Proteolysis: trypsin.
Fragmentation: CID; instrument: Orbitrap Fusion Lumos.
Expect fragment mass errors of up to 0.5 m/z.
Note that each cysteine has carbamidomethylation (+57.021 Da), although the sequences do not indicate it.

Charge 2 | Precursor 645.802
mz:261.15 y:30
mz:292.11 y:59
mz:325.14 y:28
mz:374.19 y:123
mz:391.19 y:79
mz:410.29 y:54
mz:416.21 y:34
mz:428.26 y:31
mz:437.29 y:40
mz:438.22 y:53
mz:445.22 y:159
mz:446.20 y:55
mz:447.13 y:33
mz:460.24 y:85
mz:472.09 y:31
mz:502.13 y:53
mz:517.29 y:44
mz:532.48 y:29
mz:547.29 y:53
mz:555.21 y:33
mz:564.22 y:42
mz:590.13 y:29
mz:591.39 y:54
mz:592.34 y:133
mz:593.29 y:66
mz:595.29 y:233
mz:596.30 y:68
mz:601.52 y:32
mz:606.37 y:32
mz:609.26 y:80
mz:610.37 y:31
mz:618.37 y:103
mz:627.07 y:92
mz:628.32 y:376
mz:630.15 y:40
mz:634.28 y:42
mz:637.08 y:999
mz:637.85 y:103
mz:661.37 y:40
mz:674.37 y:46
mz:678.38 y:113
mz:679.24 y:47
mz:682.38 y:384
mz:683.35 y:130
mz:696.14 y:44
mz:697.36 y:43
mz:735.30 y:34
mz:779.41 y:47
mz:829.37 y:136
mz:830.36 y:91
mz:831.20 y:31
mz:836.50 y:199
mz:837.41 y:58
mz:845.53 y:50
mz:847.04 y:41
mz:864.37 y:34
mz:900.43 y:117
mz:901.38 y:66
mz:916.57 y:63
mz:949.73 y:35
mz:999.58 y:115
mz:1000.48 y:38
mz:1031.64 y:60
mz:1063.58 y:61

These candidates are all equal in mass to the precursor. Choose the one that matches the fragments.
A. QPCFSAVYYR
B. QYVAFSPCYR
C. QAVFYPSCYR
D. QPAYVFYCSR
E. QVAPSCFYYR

B
A count of matched b and y ions gives 0 for A, 9 for B, 4 for C, 3 for D and 2 for E.

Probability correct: 99%
Fragment annotation:
b2 292.11
b3-NH3 374.19
b3 391.19
b4-NH3 445.22
b4-NH3 M+1 446.20
b5-H2O 591.39
b5-NH3 592.34
b5-NH3 M+1 593.29
y4 595.29
y4 M+1 596.30
b5 609.26
b5 M+1 610.37
p-H2O^2+ 637.08
b6-H2O 678.38
y5 682.38
y5 M+1 683.35
y6 829.37
y6 M+1 830.36
y7 900.43
y7 M+1 901.38
y8 999.58
y8 M+1 1000.48